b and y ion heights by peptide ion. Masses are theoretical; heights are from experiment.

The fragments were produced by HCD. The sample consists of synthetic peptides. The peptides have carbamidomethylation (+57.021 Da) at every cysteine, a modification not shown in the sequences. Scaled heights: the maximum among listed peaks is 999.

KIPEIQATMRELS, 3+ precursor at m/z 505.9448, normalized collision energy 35
mz[807.40] = 999 (y7),
mz[736.37] = 697 (y6),
mz[468.28] = 551 (b4),
mz[635.32] = 486 (y5),
mz[106.05] = 481 (y1),
mz[581.37] = 298 (b5),
mz[242.19] = 264 (b2),
mz[504.28] = 183 (y4),
mz[709.42] = 127 (b6),
mz[219.13] = 113 (y2),
mz[935.46] = 107 (y8),
mz[355.22] = 84 (b6 2+),
mz[649.35] = 79 (b11 2+),
mz[780.46] = 44 (b7),
mz[339.24] = 42 (b3),
mz[291.19] = 35 (b5 2+),
mz[1048.55] = 30 (y9),
mz[234.64] = 25 (b4 2+),
mz[390.73] = 24 (b7 2+),
mz[1177.59] = 22 (y10)

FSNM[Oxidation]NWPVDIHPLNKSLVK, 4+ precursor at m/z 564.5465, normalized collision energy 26
mz[730.44] = 999 (y13 2+),
mz[487.29] = 286 (y13 3+),
mz[681.91] = 169 (y12 2+),
mz[632.37] = 160 (y11 2+),
mz[610.23] = 131 (b5),
mz[898.57] = 110 (y8),
mz[235.11] = 47 (b2),
mz[796.31] = 43 (b6),
mz[574.86] = 40 (y10 2+),
mz[518.32] = 33 (y9 2+),
mz[147.11] = 31 (y1),
mz[1035.63] = 27 (y9),
mz[449.79] = 26 (y8 2+),
mz[674.36] = 20 (y17 3+),
mz[496.19] = 14 (b4),
mz[246.18] = 14 (y2),
mz[703.37] = 9 (y18 3+)

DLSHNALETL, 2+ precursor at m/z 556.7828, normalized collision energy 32
mz[233.15] = 999 (y2),
mz[638.29] = 783 (b6),
mz[880.42] = 712 (b8),
mz[751.37] = 658 (b7),
mz[132.10] = 551 (y1),
mz[362.19] = 232 (y3),
mz[567.25] = 214 (b5),
mz[453.21] = 120 (b4),
mz[981.46] = 107 (b9),
mz[229.12] = 84 (b2),
mz[319.65] = 66 (b6 2+),
mz[491.24] = 56 (b9 2+),
mz[440.71] = 41 (b8 2+),
mz[884.45] = 30 (y8),
mz[376.19] = 25 (b7 2+),
mz[316.15] = 13 (b3)

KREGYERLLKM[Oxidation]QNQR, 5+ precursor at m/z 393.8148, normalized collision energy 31
mz[303.18] = 999 (y2),
mz[417.22] = 893 (y3),
mz[175.12] = 623 (y1),
mz[573.32] = 420 (b9 2+),
mz[545.28] = 240 (y4),
mz[382.55] = 216 (b9 3+),
mz[460.24] = 162 (b7 2+),
mz[474.26] = 136 (b11 3+),
mz[444.58] = 78 (y10 3+),
mz[516.78] = 73 (b8 2+),
mz[637.37] = 73 (b10 2+),
mz[517.94] = 67 (y12 3+),
mz[382.19] = 55 (b6 2+),
mz[410.71] = 47 (y6 2+),
mz[467.25] = 46 (y7 2+),
mz[414.25] = 45 (b3),
mz[425.25] = 43 (b10 3+),
mz[401.56] = 36 (y9 3+),
mz[692.31] = 35 (y5),
mz[285.20] = 20 (b2),
mz[344.86] = 19 (b8 3+),
mz[207.63] = 18 (b3 2+)

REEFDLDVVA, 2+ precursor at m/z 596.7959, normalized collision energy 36
mz[905.40] = 999 (b7),
mz[677.29] = 177 (b5),
mz[1004.47] = 154 (b8),
mz[189.12] = 87 (y2),
mz[790.37] = 48 (b6),
mz[562.26] = 22 (b4),
mz[415.19] = 18 (b3),
mz[286.15] = 7 (b2),
mz[339.15] = 3 (b5 2+)

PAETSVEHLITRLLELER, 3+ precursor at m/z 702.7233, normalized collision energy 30
mz[969.54] = 999 (y16 2+),
mz[1005.05] = 724 (y17 2+),
mz[905.02] = 685 (y15 2+),
mz[854.49] = 534 (y14 2+),
mz[169.10] = 337 (b2),
mz[761.44] = 264 (y12 2+),
mz[696.92] = 240 (y11 2+),
mz[298.14] = 230 (b3),
mz[175.12] = 224 (y1),
mz[810.98] = 176 (y13 2+),
mz[399.19] = 107 (b4),
mz[417.25] = 66 (y3),
mz[571.85] = 48 (y9 2+)

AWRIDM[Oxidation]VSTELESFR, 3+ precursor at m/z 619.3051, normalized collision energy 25
mz[881.44] = 999 (y7),
mz[651.35] = 983 (y5),
mz[538.26] = 954 (y4),
mz[789.37] = 775 (b6),
mz[780.39] = 701 (y6),
mz[395.19] = 621 (b6 2+),
mz[888.44] = 587 (b7),
mz[968.47] = 500 (y8),
mz[409.22] = 426 (y3),
mz[488.24] = 393 (b8 2+),
mz[444.72] = 316 (b7 2+),
mz[975.47] = 202 (b8),
mz[1205.56] = 172 (b10),
mz[603.28] = 154 (b10 2+),
mz[175.12] = 137 (y1),
mz[642.34] = 121 (b5),
mz[799.90] = 108 (y13 2+),
mz[1076.52] = 106 (b9),
mz[322.19] = 94 (y2),
mz[414.22] = 72 (b3),
mz[1067.54] = 71 (y9),
mz[326.18] = 66 (y5 2+),
mz[441.22] = 60 (y7 2+),
mz[258.12] = 54 (b2),
mz[538.76] = 44 (b9 2+),
mz[321.67] = 42 (b5 2+),
mz[659.83] = 42 (b11 2+),
mz[527.31] = 41 (b4),
mz[484.74] = 32 (y8 2+),
mz[724.35] = 24 (b12 2+),
mz[892.94] = 23 (y14 2+),
mz[390.70] = 19 (y6 2+)

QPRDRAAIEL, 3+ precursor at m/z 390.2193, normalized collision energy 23
mz[519.28] = 999 (b9 2+),
mz[454.76] = 324 (b8 2+),
mz[132.10] = 194 (y1),
mz[398.21] = 66 (b7 2+),
mz[520.80] = 5 (y9 2+),
mz[362.70] = 5 (b6 2+),
mz[261.14] = 5 (y2),
mz[327.18] = 4 (b5 2+)